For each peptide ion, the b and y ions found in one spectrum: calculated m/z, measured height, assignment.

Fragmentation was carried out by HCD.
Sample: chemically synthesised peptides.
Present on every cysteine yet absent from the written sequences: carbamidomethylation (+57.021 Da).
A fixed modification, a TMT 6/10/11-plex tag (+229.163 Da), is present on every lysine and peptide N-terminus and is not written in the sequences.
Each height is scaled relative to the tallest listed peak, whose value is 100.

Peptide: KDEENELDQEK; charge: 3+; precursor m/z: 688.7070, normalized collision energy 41
[351.7312,100] [b2++]
[602.3165,94] [b6++]
[537.7952,83] [b5++]
[376.2757,75] [y1]
[633.3769,75] [y3]
[716.3720,63] [b8++]
[748.4039,57] [y4]
[505.3183,48] [y2]
[480.7737,42] [b4++]
[416.2525,36] [b3++]
[702.4550,22] [b2]
[861.4879,22] [y5]
[1074.5831,17] [b5]
[1203.6257,15] [b6]
[658.8585,14] [b7++]
[681.8329,13] [y9++]
[587.4281,10] [b1]
[1431.7368,10] [b8]
[960.5402,9] [b4]
[780.4013,8] [b9++]
[1104.5735,8] [y7]
[294.2177,7] [b1++]
[831.4976,7] [b3]
[990.5305,7] [y6]
[1477.6855,5] [y10]
[1362.6586,4] [y9]
[844.9226,3] [b10++]
[1233.6160,3] [y8]
[1316.7098,3] [b7]

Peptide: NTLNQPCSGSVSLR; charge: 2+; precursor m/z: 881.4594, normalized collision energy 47
[344.2131,100] [b1]
[445.2608,91] [b2]
[175.1190,81] [y1]
[672.3878,45] [b4]
[558.3448,41] [b3]
[800.4464,23] [b5]
[962.4724,16] [y9]
[288.2030,12] [y2]
[375.2350,10] [y3]
[618.3569,8] [y6]
[705.3890,8] [y7]
[474.3035,5] [y4]
[561.3355,4] [y5]
[865.4196,4] [y8]
[1090.5310,3] [y10]
[1204.5739,2] [y11]

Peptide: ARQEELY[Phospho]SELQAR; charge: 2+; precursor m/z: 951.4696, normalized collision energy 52
[175.1190,100] [y1]
[301.2073,37] [b1]
[457.3084,34] [b2]
[246.1561,26] [y2]
[487.2987,22] [y4]
[843.4522,19] [b5]
[478.7718,17] [b6++]
[374.2146,12] [y3]
[714.4096,12] [b4]
[585.3670,6] [b3]
[600.2866,6] [b7++]
[956.5363,5] [b6]
[616.3413,3] [y5]
[703.3734,3] [y6]

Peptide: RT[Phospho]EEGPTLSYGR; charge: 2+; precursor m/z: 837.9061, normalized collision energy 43
[175.1190,100] [y1]
[850.4418,67] [y8]
[482.2358,44] [y4]
[386.2713,38] [b1]
[979.4843,26] [y9]
[232.1404,24] [y2]
[395.2037,21] [y3]
[1108.5270,20] [y10]
[595.3198,17] [y5]
[793.4203,13] [y7]

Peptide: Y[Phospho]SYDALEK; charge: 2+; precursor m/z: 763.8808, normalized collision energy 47
[838.3221,100] [b4]
[376.2757,70] [y1]
[473.1999,63] [b1]
[560.2319,34] [b2]
[505.3183,32] [y2]
[909.3593,22] [b5]
[689.4395,21] [y4]
[618.4024,13] [y3]
[723.2952,12] [b3]
[1022.4434,4] [b6]
[1151.4860,4] [b7]
[804.4664,3] [y5]
[1054.5618,3] [y7]

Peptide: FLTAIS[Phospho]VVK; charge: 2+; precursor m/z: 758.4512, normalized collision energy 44
[377.2386,100] [b1]
[376.2757,77] [y1]
[490.3227,53] [b2]
[591.3704,51] [b3]
[662.4075,40] [b4]
[475.3441,32] [y2]
[775.4915,12] [b5]
[574.4125,11] [y3]

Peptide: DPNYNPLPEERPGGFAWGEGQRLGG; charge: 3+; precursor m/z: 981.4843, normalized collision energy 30
[345.1971,100] [b1]
[1299.6278,86] [y24++]
[837.4108,44] [y16++]
[833.3991,37] [b5]
[1055.5269,30] [y20++]
[587.3260,21] [y6]
[777.8911,21] [b11++]
[772.8895,19] [y15++]
[950.4584,19] [y18++]
[1043.5359,15] [b7]
[1178.5635,14] [b19++]
[773.3900,13] [y8]
[1388.6705,13] [y14]
[1112.5483,11] [y21++]
[556.2928,10] [b3]
[719.3562,10] [b4]
[1269.6312,8] [b9]
[1194.0800,6] [y22++]
[959.4694,4] [y9]
[992.4918,4] [b16++]
[930.4518,3] [b6]
[1007.0005,3] [y19++]
[1085.5314,3] [b17++]
[1251.1014,3] [y23++]
[1291.6178,3] [y13]
[1398.6738,3] [b10]
[442.2499,2] [b2]
[694.8389,2] [y14++]
[1030.5065,2] [y10]
[1114.0421,2] [b18++]
[1271.1034,2] [b21++]

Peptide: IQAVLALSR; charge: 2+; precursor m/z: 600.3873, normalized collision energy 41
[641.4184,100] [b4]
[542.3500,85] [b3]
[175.1190,81] [y1]
[754.5024,58] [b5]
[343.2543,50] [b1]
[825.5396,47] [b6]
[471.3128,46] [b2]
[857.5203,44] [y8]
[729.4617,22] [y7]
[262.1510,16] [y2]
[559.3562,15] [y5]
[446.2722,14] [y4]
[658.4246,12] [y6]
[375.2350,9] [y3]
[938.6236,5] [b7]

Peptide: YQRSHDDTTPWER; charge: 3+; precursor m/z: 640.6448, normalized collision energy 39
[175.1190,100] [y1]
[566.2726,88] [b7++]
[508.7592,57] [b6++]
[789.3890,57] [y6]
[587.2936,40] [y4]
[904.4159,36] [y7]
[667.3203,32] [b9++]
[616.7965,20] [b8++]
[1019.4429,19] [y8]
[873.4077,17] [b12++]
[339.2003,15] [b3++]
[688.3413,12] [y5]
[808.8864,12] [b11++]
[451.2457,11] [b5++]
[393.2336,10] [b1]
[521.2921,9] [b2]
[304.1616,8] [y2]
[578.7545,7] [y9++]
[382.7163,5] [b4++]
[1156.5018,5] [y9]
[1243.5338,5] [y10]
[294.1505,4] [y4++]
[715.8467,4] [b10++]
[490.2408,3] [y3]
[622.2706,3] [y10++]
[764.4252,3] [b4]

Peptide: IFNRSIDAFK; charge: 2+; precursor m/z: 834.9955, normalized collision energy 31
[1075.6097,100] [b7]
[594.3813,98] [y3]
[376.2757,25] [y1]
[1293.7153,9] [b9]
[538.3085,8] [b7++]
[909.5243,8] [y6]
[343.2543,7] [b1]
[523.3442,6] [y2]
[709.4082,6] [y4]
[760.4667,6] [b4]
[1326.7367,5] [y9]
[1146.6469,4] [b8]
[604.3656,3] [b3]
[663.8720,3] [y9++]
[822.4922,3] [y5]
[1065.6254,3] [y7]
[490.3227,2] [b2]
[647.3613,2] [b9++]
[960.5828,2] [b6]

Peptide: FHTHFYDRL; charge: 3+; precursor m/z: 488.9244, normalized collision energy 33
[713.3617,100] [y5]
[566.2933,58] [y4]
[514.2975,51] [b2]
[425.7140,41] [y6++]
[615.3452,33] [b3]
[376.7057,25] [b4++]
[288.2030,24] [y2]
[132.1019,18] [y1]
[377.2386,17] [b1]
[850.4206,16] [y6]
[476.2378,11] [y7++]
[257.6524,9] [b2++]
[403.2299,9] [y3]
[450.2399,9] [b5++]
[589.2850,8] [b7++]
[308.1762,7] [b3++]
[951.4683,5] [y7]
[752.4041,3] [b4]
[357.1845,2] [y5++]

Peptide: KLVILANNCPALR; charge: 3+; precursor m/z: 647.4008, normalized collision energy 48
[175.1190,100] [y1]
[294.2177,81] [b1++]
[400.2939,81] [b3++]
[350.7597,74] [b2++]
[587.4281,34] [b1]
[456.8360,33] [b4++]
[513.3780,23] [b5++]
[456.2929,18] [y4]
[700.5121,15] [b2]
[288.2030,10] [y2]
[799.5806,9] [b3]
[915.4465,9] [y8]
[548.8965,8] [b6++]
[1028.5305,7] [y9]
[605.9180,5] [b7++]
[730.3665,5] [y6]
[616.3235,4] [y5]
[844.4094,4] [y7]
[1141.6146,4] [y10]

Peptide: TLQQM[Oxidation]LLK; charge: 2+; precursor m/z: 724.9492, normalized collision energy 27
[376.2757,100] [y1]
[444.3019,55] [b2]
[331.2179,40] [b1]
[572.3605,39] [b3]
[1073.6227,36] [b7]
[700.4191,33] [b4]
[489.3598,31] [y2]
[602.4438,31] [y3]
[877.5378,20] [y5]
[960.5386,20] [b6]
[1118.6805,19] [y7]
[1005.5964,16] [y6]
[749.4792,12] [y4]
[847.4545,12] [b5]